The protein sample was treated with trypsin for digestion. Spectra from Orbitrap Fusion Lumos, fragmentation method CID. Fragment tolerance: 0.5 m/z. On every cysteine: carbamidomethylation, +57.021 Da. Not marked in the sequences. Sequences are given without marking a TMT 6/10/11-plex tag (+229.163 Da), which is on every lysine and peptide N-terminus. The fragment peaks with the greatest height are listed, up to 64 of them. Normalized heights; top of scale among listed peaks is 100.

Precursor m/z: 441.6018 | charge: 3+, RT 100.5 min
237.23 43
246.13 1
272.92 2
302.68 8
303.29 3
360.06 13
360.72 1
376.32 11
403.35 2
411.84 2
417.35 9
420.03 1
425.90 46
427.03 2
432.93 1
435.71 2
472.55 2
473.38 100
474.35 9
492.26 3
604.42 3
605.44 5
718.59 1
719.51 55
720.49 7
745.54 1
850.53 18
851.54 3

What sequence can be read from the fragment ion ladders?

Neutral precursor mass: 1321.784 Da, from m/z 441.6018 at charge 3+.

Stepping through the y ions from the C-terminus, beginning from water plus a proton (19.018):
y1 376.32: +357.30 = K(+229.16)
y2 473.38: +97.06 = P
y3 604.42: +131.04 = M
MH+ - last y ion: 718.37 = a gap of unknown composition

b-ion ladder, read starting at the N-terminus, from a single proton (1.007):
b2 492.26: +491.25 = a gap that may be D + F, or D + M(+15.99), or M + M, or V + Y, after taking off the terminal +229.16 (this step gives no order)
b3 605.44: +113.18 = L/I
b4 719.51: +114.07 = N
b5 850.53: +131.02 = M
The whole peptide (MH+ - H2O) lies 454.25 above the last b ion, matching a gap that may be K(+229.16) + P (this step gives no order)

Combined: (491.25 Da)LNMPK. These steps give only the mass of each gap. Read L as L or I.

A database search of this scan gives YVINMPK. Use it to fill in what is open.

Gap 491.25 -> [TMT6plex]-YV (491.295)
The peptide's calculated mass is 1321.783 Da.

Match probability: 0.98
Fragment matches:
ion	m/z
y2	473.38
b4	719.51
b5++	425.90
y2++	237.23
b5	850.53
y4++ or b4++	360.06
y1	376.32
y3++	302.68
b4 isotope	720.49
b3	605.44
b5 isotope	851.54
y3	604.42
b2	492.26
prec-H2O+++	435.71